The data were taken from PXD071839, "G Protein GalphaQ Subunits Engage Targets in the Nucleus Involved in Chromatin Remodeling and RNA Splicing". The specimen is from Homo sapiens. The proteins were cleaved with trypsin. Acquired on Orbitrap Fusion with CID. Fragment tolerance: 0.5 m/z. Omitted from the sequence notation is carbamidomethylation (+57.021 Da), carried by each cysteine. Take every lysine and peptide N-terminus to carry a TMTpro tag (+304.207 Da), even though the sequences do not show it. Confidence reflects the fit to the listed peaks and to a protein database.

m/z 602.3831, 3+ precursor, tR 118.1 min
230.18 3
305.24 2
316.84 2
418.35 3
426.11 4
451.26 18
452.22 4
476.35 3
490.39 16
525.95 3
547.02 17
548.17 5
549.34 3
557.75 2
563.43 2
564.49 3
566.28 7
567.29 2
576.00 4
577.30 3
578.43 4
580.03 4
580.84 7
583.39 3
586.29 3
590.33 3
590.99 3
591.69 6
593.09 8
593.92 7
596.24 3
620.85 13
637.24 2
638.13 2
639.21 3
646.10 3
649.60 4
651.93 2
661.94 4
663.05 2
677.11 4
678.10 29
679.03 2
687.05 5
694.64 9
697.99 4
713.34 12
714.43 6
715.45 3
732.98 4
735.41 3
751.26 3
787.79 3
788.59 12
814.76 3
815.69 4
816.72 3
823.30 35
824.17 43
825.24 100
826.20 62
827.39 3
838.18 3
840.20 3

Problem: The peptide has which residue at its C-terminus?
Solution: K = lysine.

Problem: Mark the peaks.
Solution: 451.26: y1; 566.28: y2; 713.34: y3; 694.64: y6^2; 418.35: b1; 490.39: b3^2; 547.02: b4^2; 620.85: b5^2; 678.10: b6^2; 452.22: y1 13C; 567.29: y2 13C; 714.43: y3 13C

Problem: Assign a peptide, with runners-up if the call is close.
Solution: LKEIFDK
Est. probability: 85%
Next best: IKEIFDK (prob. 5%)
These differ only by I and L, which have the same mass.

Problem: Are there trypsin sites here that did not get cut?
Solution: 1, located after K2.